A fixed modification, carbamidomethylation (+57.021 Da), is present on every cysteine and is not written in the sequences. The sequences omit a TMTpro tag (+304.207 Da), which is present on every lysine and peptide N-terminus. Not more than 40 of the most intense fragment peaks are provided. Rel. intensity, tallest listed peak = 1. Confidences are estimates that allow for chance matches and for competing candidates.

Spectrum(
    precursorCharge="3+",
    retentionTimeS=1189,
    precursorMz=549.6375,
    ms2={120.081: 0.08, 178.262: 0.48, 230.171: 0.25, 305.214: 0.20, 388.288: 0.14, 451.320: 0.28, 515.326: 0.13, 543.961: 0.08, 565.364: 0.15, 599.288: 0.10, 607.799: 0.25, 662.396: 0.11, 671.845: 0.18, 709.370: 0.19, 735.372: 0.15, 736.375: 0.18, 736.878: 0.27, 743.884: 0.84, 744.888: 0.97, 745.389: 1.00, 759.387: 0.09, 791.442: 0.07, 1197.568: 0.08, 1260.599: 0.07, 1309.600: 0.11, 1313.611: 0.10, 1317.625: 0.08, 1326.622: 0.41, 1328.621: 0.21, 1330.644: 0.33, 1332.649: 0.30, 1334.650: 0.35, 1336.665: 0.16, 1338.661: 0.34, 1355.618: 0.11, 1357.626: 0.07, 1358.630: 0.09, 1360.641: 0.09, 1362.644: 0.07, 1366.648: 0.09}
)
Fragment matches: y1 (451.320) | y2 (565.364) | b2-NH3 (515.326) | b3-NH3 (662.396) | b4-NH3 (791.442) | parent-NH3+++ (543.961) | F immonium (120.081) | intact tag (305.214)
Suggested sequence: ARFENCNK - highly likely
Modifications: only the fixed ones | Chemical formula: C58[13C]14H117N17[15N]4O20S | Monoisotopic mass: 1645.8856 Da | Error: +3.1 ppm | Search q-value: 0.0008 | Precursor neutral mass: 1645.891 Da | Stretches of unproven order: A1-C6

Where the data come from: The sample derives from Mus musculus. Sample conditions: material: heart. Proteins were cut into peptides with trypsin. The instrument was Orbitrap Fusion Lumos, and the fragmentation method was HCD.